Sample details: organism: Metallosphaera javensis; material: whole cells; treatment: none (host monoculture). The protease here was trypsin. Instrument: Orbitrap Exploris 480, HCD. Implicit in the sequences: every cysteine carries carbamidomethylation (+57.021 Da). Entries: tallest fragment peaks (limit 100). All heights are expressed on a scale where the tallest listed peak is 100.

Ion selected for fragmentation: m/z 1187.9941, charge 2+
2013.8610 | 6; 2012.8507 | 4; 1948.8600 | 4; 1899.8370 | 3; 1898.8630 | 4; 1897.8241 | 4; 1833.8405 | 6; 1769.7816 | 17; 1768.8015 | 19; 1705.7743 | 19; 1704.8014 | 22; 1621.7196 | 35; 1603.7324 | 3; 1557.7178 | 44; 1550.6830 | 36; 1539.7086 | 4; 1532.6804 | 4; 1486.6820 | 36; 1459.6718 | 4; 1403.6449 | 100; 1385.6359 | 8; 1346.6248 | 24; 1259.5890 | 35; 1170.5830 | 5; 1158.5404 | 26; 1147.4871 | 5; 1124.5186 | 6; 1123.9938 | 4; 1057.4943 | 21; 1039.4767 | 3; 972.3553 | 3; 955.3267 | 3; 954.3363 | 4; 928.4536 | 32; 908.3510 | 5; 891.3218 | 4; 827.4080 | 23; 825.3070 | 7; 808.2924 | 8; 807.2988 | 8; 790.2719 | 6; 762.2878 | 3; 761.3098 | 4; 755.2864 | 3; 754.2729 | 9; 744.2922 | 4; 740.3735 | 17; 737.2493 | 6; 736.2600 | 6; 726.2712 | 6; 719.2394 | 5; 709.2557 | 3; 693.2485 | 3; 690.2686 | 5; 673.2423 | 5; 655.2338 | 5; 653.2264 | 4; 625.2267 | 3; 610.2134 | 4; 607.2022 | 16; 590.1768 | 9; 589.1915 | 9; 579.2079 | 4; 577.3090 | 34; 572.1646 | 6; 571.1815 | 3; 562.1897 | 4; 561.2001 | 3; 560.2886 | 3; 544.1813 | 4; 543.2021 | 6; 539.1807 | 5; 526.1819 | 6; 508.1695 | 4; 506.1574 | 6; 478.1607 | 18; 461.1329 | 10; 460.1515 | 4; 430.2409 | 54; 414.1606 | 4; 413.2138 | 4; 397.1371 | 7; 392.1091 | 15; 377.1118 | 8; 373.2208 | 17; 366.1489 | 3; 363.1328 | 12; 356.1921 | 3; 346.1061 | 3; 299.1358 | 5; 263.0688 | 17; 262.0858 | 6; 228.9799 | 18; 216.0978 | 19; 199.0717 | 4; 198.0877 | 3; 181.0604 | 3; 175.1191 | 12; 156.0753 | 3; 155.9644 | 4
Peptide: TNM(+15.99)DEFAM(+15.99)GSTTETSYFGPTR - 99%
PTMs: oxidation on M3 and oxidation on M8; Elemental formula: C99H147N25O39S2; Calculated mass: 2373.9729 Da; Precursor mass error: +0.3 ppm; Bond coverage: 18 of 20; Order not shown by the fragments: T1-N2, P19-T20
Identified fragments: 1403.64 = y13, 430.24 = y4, 1557.72 = y15-CH4SO, 1550.68 = y14, 1486.68 = y14-CH4SO, 1259.59 = y11, 1621.72 = y15, 577.31 = y5, 928.45 = y8, 1158.54 = y10, 1346.62 = y12, 827.41 = y7, 1057.49 = y9, 216.10 = b2, 1768.80 = y16, 478.16 = b4, 740.37 = y6, 263.07 = internal-M(+15.99)D, 373.22 = y3, 607.20 = b5, 175.12 = y1, 363.13 = b3, 461.13 = b4-NH3, 754.27 = b6, 590.18 = b5-NH3, 589.19 = b5-H2O, 807.30 = b7-H2O, 377.11 = internal-NM(+15.99)D, 1385.64 = y13-H2O, 825.31 = b7, 737.25 = b6-NH3, 736.26 = b6-H2O, 543.20 = b5-CH4SO, 1833.84 = y17-CH4SO, 262.09 = internal-NM(+15.99), 506.16 = internal-NM(+15.99)DE, 2013.86 = y18 isotope, 690.27 = b6-CH4SO, 908.35 = b8-CH4SO, 299.14 = b3-CH4SO, 539.18 = internal-M(+15.99)DEF, 460.15 = b4-H2O, 1948.86 = y18-CH4SO, 413.21 = y4-NH3, 1532.68 = y14-H2O, 1897.82 = y17, 761.31 = b7-CH4SO, 579.21 = a5, 2012.85 = y18, 199.07 = b2-NH3, 414.16 = b4-CH4SO, 954.34 = b8-H2O, 560.29 = y5-NH3, 346.11 = b3-NH3, 356.19 = y3-NH3, 1039.48 = y9-H2O, 198.09 = b2-H2O, 955.33 = b8-NH3, 366.15 = internal-FAM(+15.99)